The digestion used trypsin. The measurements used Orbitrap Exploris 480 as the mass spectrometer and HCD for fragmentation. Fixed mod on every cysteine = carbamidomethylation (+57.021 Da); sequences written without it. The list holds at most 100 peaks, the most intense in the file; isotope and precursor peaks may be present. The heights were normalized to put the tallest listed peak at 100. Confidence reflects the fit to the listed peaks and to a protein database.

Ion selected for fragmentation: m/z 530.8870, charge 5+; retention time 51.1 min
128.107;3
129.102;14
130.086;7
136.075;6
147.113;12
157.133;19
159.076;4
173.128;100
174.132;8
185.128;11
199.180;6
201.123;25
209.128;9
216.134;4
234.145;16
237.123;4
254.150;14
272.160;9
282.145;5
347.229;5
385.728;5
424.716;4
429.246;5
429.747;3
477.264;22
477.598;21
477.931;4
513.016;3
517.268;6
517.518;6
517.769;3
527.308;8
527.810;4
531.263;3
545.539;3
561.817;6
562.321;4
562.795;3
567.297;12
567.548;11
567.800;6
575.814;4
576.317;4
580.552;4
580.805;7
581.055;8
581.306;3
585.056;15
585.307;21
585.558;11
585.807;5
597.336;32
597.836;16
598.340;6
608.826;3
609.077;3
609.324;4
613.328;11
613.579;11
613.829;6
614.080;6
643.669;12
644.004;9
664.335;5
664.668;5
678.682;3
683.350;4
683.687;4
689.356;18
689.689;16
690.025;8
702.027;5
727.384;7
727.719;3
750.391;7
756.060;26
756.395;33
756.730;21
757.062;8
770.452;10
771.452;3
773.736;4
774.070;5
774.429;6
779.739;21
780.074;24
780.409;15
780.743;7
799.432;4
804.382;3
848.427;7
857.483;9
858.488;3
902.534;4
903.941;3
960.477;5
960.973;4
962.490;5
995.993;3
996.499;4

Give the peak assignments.
- y1, 147.113
- y2, 234.145
- y3, 347.229
- y7, 774.429
- y8, 902.534
- y17+++, 643.669
- y18+++, 689.356
- y20+++, 756.060
- y21+++, 779.739
- b2, 201.123
- b18++, 996.499
- y1-H2O, 129.102
- y1-NH3, 130.086
- y2-H2O, 216.134
- a2, 173.128
- internal LAS-H2O, 254.150
- internal LAS, 272.160
- imm. Y, 136.075
- a2 M+1, 174.132
- y17+++ M+1, 644.004
- y18+++ M+1, 689.689
- y18+++ M+2, 690.025
- y20+++ M+1, 756.395
- y20+++ M+2, 756.730
- y20+++ M+3, 757.062
- y21+++ M+1, 780.074
- y21+++ M+2, 780.409
- y21+++ M+3, 780.743

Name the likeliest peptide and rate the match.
{"SLLASLHTSRSAYHSHKDQALLSK": "firm"}

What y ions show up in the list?
y1, y2, y3, y7, y8, y17, y18, y20 and y21.

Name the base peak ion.
Peak m/z 173.128 -> a2: the first 2 residues (SL), charge 1+, minus CO.